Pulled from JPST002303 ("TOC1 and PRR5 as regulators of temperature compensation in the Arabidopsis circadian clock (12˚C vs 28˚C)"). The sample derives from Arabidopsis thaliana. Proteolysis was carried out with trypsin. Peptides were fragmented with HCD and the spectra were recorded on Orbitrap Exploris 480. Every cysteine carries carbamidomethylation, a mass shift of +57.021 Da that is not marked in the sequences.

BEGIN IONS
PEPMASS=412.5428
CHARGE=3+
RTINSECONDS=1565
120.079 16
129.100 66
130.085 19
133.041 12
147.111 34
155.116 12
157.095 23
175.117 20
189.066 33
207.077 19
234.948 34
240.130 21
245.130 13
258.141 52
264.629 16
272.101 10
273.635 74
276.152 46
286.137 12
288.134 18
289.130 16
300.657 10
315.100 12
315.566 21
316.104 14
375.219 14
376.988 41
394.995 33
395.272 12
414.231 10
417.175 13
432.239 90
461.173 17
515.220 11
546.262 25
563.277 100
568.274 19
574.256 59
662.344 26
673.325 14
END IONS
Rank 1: CKDGIVMGVEK
Reliability: firm, 99%
Elemental formula: C51H90N14O17S2 | Calculated mass: 1234.6050 Da | Share of listed intensity explained: 64% | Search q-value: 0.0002 | Source protein: Proteasome subunit alpha type-3 (PAG1, O23715) | Protein positions: 42-52 | Species: Arabidopsis thaliana
Ion assignments: 129.100 [y1-H2O]; 130.085 [y1-NH3]; 133.041 [a1]; 147.111 [y1]; 157.095 [internal-GV]; 189.066 [internal-MG]; 258.141 [y2-H2O]; 272.101 [b2-NH3]; 276.152 [y2]; 286.137 [internal-DGI]; 288.134 [internal-VMG]; 289.130 [b2]; 375.219 [y3]; 414.231 [y4-H2O]; 417.175 [internal-MGVE]; 432.239 [y4]; 461.173 [b4]; 546.262 [a5]; 563.277 [y5]; 574.256 [b5]; 662.344 [y6]; 673.325 [b6]